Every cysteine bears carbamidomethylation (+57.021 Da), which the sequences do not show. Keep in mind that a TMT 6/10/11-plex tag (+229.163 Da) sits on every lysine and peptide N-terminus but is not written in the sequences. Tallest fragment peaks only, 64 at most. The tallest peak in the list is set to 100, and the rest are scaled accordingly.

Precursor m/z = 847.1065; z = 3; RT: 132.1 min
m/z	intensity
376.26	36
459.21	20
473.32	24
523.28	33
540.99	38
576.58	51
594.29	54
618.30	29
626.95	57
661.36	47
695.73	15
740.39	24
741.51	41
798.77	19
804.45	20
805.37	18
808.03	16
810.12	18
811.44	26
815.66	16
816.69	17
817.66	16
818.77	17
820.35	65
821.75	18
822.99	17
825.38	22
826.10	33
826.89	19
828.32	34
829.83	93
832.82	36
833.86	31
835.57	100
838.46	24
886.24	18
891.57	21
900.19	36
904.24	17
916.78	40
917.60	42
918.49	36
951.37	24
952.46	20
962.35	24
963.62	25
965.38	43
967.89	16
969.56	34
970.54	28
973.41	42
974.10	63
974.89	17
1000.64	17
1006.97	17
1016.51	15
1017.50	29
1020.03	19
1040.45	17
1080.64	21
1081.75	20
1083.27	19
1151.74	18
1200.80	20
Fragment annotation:
b10++ 626.95
y3 594.29
b9++ 576.58
b11-H2O++ 661.36
b16++ 973.41
b7 917.60
y4 741.51
y1 376.26
b15++ 900.19
y6 969.56
y2 523.28
y5-NH3 838.46
b8 1080.64
b3 459.21
b6 804.45
b9 1151.74
y7 1040.45
Rank 1: AASVFVLYATSCANNFAM(+15.99)K
P(correct): 99%
Chemical formula: C108[13C]8H181N25[15N]2O32S2
Error: -1.6 ppm
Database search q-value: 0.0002
From protein: DNA polymerase epsilon subunit 3 (POLE3, Q9NRF9)

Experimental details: The biological material was derived from Homo sapiens. Paired high grade serous ovarian cancer cell lines taken from three patients before and after acquiring platinum resistance were treated with carboplatin (8 and 24 hours) or vehicle, in biological triplicate, and profiled by multiomics to find pathways linked to resistance. These runs are the acetylome of the cell lines, multiplexed as six TMT-10plex groups, each with a pooled bridge channel. Experimental condition: material: cells; health: high grade serous ovarian cancer; extract: acetyl-lysine peptide enrichment (acetylome); multiplexed conditions: cell line pairs (platinum-sensitive and resistant), carboplatin 8 h, 24 h or vehicle, plus bridge channel. The proteins had been digested by trypsin. Recorded with CID fragmentation (instrument: Orbitrap Fusion). Fragments were measured at unit resolution, so match them within 0.5 m/z.